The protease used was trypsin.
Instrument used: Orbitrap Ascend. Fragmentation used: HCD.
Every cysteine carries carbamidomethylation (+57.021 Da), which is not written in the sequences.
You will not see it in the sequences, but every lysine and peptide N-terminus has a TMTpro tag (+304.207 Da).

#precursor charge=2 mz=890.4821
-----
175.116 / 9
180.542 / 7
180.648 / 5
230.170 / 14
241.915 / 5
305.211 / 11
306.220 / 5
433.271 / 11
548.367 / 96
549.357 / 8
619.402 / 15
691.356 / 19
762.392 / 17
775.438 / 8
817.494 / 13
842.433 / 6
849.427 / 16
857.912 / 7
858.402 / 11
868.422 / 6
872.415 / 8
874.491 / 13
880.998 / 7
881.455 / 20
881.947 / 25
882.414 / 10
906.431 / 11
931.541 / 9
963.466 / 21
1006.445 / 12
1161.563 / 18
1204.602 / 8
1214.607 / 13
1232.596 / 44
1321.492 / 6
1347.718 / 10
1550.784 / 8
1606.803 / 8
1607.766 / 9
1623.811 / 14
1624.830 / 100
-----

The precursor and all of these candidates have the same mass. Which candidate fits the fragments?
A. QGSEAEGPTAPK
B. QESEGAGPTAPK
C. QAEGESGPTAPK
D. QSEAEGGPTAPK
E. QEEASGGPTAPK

Answer: E (QEEASGGPTAPK).

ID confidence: near certain
Peaks accounted for: 548.367 -> y2 +PK | 619.402 -> y3 +A | 817.494 -> y5 +PT | 931.541 -> y7 +GG | 1347.718 -> y11 | 433.271 -> b1 +Q | 691.356 -> b3 +EE | 762.392 -> b4 +A | 849.427 -> b5 +S | 906.431 -> b6 +G | 963.466 -> b7 +G | 1161.563 -> b9 +PT | 1232.596 -> b10 +A | 1214.607 -> b10-18 | 1204.602 -> a10 | 305.211 -> intact tag